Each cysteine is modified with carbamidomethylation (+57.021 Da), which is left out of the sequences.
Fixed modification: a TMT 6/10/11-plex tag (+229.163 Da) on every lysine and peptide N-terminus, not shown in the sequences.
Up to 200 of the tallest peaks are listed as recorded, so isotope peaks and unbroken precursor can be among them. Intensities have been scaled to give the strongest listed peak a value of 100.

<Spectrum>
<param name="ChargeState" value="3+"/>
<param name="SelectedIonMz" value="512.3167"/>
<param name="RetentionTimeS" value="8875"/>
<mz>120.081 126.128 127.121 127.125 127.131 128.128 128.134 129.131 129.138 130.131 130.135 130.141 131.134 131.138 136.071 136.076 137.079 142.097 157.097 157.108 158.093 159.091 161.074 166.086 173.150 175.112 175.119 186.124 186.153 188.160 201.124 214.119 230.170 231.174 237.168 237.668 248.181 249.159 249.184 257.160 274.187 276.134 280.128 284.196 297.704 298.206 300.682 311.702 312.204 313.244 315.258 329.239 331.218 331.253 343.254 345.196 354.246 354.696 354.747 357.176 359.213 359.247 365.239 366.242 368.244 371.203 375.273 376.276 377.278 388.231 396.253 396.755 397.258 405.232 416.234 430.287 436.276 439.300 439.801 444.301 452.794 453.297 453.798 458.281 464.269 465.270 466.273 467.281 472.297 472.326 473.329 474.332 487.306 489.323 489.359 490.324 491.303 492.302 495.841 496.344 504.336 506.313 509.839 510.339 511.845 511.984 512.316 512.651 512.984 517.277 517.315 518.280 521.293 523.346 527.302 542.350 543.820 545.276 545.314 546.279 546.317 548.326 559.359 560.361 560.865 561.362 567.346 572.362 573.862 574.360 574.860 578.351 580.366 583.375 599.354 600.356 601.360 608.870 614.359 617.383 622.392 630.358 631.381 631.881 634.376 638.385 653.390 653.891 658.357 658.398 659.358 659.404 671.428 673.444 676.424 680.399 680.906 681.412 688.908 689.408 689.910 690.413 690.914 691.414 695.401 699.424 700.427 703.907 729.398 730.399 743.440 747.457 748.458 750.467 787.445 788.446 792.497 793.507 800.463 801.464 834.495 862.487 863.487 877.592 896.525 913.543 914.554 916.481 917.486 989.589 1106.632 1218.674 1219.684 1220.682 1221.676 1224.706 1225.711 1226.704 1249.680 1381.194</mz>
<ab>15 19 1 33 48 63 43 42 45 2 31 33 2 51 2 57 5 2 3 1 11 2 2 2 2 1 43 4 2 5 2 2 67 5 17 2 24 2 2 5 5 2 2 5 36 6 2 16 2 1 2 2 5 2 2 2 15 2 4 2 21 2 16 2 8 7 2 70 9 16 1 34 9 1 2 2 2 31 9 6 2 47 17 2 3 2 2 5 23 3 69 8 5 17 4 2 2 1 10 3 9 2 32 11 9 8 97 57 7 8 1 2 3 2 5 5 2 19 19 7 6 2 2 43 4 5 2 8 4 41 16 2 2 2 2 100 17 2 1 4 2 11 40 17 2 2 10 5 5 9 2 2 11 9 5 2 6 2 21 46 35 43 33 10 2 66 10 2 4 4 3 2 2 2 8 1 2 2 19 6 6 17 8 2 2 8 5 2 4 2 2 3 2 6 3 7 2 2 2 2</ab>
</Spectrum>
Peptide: ELQVYISPK 0.90
Mass error: +7.2 ppm
Share of listed intensity explained: 52%
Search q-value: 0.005
From protein: Vascular cell adhesion protein 1 (VCAM1, P19320)
Residues: 216-224
Taxon: Homo sapiens
Measured neutral mass: 1533.928 Da
Stretches of unproven order: none
Fragment matches:
mz,ion
126.128,tag reporter
127.121,tag reporter
127.125,tag reporter
127.131,tag reporter
128.128,tag reporter
128.134,tag reporter
129.131,tag reporter
129.138,tag reporter
130.131,tag reporter
130.135,tag reporter
130.141,tag reporter
131.134,tag reporter
131.138,tag reporter
136.076,imm Y
137.079,imm Y iso1
230.170,whole tag
231.174,whole tag iso1
237.168,y2^2
237.668,y2^2 iso1
331.218,a1
359.213,b1
359.247,y1-NH3
376.276,y1
377.278,y1 iso1
444.301,a2
472.297,b2
473.329,y2
474.332,y2 iso1
506.313,parent-H2O^3
512.316,parent^3
512.651,parent^3 iso1
512.984,parent^3 iso2
542.350,y3-H2O
560.361,y3
561.362,y3 iso1
572.362,a3
600.356,b3
601.360,b3 iso1
671.428,a4
673.444,y4
699.424,b4
700.427,b4 iso1
834.495,a5
862.487,b5
863.487,b5 iso1

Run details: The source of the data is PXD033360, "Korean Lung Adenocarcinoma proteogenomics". In terms of species, the sample is from Homo sapiens. Sample details: material: lung tissue; clinical group: never-smoker lung adenocarcinoma without EGFR or ALK alteration; extract: tryptic peptides, high-pH reversed-phase fraction, global proteome; fraction: 9. Proteins were proteolysed with trypsin. The spectra come from Q Exactive, and fragmentation was by HCD.